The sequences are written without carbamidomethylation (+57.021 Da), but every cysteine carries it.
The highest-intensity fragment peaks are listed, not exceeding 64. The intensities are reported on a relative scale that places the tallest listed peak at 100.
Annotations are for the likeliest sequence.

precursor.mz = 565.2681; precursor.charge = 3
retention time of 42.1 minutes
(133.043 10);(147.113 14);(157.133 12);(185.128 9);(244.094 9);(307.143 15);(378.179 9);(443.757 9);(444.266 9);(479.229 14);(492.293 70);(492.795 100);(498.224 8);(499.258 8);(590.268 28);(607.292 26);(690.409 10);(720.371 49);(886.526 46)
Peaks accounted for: 147.113 y(1) | 307.143 y(2) | 378.179 y(3) | 479.229 y(4) | 607.292 y(5) | 720.371 y(6) | 185.128 b(2) | 499.258 b(5) | 590.268 y(5)-NH3 | 157.133 a(2) | 244.094 internal NE | 133.043 C(cam) immonium
Assignment: ALNEACESVIQTACK
Match probability: 0.99
Also possible: none found
PTMs: only the fixed ones
Calculated mass: 1692.7811 Da
Mass error: +0.8 ppm
Explained intensity: 45%
Source protein: Golgi apparatus protein 1 (GLG1, A0A8I3PWC1)

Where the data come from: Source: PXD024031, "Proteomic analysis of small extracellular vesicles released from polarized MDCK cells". Sample species: Canis lupus familiaris. Recorded for this sample: strain: MDCK; material: small extracellular vesicles (100,000 g pellet) from conditioned medium; medium: culture medium without fetal bovine serum. Protein digestion was performed with trypsin. Data were collected on Q Exactive.